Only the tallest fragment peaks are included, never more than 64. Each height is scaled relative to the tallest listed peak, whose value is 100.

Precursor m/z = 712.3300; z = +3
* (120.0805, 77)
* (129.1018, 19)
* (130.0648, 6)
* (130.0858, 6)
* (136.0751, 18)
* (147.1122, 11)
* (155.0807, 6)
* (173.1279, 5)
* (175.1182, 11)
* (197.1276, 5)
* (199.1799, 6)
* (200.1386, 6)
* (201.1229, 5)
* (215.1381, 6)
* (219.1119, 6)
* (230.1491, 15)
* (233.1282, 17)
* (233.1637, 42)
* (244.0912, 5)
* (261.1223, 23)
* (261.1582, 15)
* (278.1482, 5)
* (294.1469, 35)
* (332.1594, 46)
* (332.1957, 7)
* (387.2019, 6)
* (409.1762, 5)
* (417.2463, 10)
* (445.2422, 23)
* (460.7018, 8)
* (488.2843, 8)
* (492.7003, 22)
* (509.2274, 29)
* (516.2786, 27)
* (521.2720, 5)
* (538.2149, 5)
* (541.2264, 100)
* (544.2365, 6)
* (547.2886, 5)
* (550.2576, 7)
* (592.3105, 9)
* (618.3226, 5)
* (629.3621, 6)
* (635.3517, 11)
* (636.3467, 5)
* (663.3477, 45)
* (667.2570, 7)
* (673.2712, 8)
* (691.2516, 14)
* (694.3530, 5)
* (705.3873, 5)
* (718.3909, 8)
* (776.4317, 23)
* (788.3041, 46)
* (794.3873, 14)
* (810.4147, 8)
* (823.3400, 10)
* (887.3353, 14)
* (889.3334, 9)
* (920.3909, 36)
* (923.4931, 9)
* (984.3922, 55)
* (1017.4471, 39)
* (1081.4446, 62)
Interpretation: LFPYALAFMPPGYEEDM[Oxidation]K
P(correct): 99%
Modified residues: oxidation on M17
Intensity explained: 81%
Measured neutral mass: 2133.968 Da
Order not shown by the fragments: L1-F2, P3-Y4, G12-Y13
Interpreted peaks: y9^2 at 541.2264, imm F at 120.0805, y9 at 1081.4446, y8 at 984.3922, int PYA at 332.1594, int PYALAF at 663.3477, a2 at 233.1637, y9-CH4SO at 1017.4471, y8-CH4SO at 920.3909, y2 at 294.1469, y9-CH4SO^2 at 509.2274, int PYALA at 516.2786, b7 at 776.4317, int PY at 261.1223, int PYAL at 445.2422, y8^2 at 492.7003, y1-H2O at 129.1018, imm Y at 136.0751, int PY-CO at 233.1282, y2-CH4SO at 230.1491, b2 at 261.1582, int PGYEED at 691.2516, y7 at 887.3353, y1 at 147.1122, y7-CH4SO at 823.3400, b5 at 592.3105, b8 at 923.4931, y8-CH4SO^2 at 460.7018, int LAF at 332.1957, y5 at 667.2570, int PG at 155.0807, y1-NH3 at 130.0858, int AF at 219.1119, int PPGYE at 544.2365, y4 at 538.2149, y3 at 409.1762, b4 at 521.2720, b6 at 705.3873

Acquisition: Source organism: Homo sapiens. The peptides result from digestion with trypsin. Method used for fragmentation: HCD.